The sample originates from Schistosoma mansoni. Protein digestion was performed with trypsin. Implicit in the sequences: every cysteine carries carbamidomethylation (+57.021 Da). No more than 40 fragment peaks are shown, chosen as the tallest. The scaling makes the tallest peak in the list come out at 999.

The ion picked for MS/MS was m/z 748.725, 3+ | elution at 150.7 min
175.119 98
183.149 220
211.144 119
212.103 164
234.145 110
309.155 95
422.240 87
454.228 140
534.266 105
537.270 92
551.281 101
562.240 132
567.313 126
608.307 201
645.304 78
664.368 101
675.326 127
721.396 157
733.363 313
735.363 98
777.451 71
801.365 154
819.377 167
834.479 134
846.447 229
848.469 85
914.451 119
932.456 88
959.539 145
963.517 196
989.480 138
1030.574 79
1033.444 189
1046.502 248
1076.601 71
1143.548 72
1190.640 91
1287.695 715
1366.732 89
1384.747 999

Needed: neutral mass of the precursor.
Mass (neutral) 2243.153 Da, computed as (m/z − 1.00728) × 3.

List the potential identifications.
HGGFYLGSIGGPAAILAQNCIK, near certain

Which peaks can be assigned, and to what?
internal GGP = 212.10, y4 = 534.27, b5 = 562.24, y5-NH3 = 645.30, b6 = 675.33, y6 = 733.36, b8-H2O = 801.37, b8 = 819.38, y7 = 846.45, b9-H2O = 914.45, b9 = 932.46, y8 = 959.54, b10 = 989.48, y9 = 1030.57, b11 = 1046.50, b12 = 1143.55
Further peaks fit a co-eluting peptide: LPPNIEIIAATMSK (2+), giving b2 = 211.14, y2 = 234.15, b4 = 422.24, y5 = 537.27, y6 = 608.31, b6 = 664.37, b7 = 777.45, y9 = 963.52, y10 = 1076.60, y11 = 1190.64, y12 = 1287.70, y13 = 1384.75